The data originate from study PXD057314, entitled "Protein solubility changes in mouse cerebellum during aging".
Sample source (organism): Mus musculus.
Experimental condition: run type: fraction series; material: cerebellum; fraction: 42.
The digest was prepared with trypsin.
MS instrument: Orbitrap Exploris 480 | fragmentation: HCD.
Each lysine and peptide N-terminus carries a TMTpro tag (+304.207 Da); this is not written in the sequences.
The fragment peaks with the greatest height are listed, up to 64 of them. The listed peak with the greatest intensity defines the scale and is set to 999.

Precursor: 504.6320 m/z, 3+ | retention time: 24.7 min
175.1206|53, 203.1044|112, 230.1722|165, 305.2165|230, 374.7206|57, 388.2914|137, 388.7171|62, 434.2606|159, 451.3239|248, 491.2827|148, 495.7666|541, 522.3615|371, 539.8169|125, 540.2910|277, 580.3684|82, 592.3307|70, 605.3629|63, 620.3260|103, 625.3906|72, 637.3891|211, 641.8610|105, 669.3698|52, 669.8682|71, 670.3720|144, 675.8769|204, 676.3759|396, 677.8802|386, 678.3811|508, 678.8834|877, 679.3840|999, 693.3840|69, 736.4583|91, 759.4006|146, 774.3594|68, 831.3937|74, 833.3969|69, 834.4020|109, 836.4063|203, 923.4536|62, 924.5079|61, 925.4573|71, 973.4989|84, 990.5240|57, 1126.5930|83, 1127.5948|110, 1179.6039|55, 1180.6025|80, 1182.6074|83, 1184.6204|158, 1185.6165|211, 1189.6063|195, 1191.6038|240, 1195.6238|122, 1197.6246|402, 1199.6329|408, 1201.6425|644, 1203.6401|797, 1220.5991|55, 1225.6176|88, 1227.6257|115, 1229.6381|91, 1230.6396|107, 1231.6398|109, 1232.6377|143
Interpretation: EGERVDAK
Reliability: firm, 99%
Modifications: only the fixed ones
Molecular formula: C52[13C]14H112N14[15N]4O21
Calculated mass: 1510.8601 Da
Precursor mass error: +9.3 ppm
Share of listed intensity explained: 21%
Bonds covered: 7 of 7
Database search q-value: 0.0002
Protein: Cytoplasmic FMR1-interacting protein 1 (Cyfip1, Q7TMB8)
Protein's organism: Mus musculus
Measured neutral mass: 1510.874 Da
What each peak is: 305.22 [intact tag] | 388.72 [b4(2+)] | 434.26 [b1] | 451.32 [y1] | 491.28 [b2] | 495.77 [b6(2+)] | 522.36 [y2] | 539.82 [y7(2+)] | 592.33 [a3] | 620.33 [b3] | 637.39 [y3] | 736.46 [y4] | 759.40 [b4-NH3] | 973.50 [b6-NH3] | 990.52 [b6]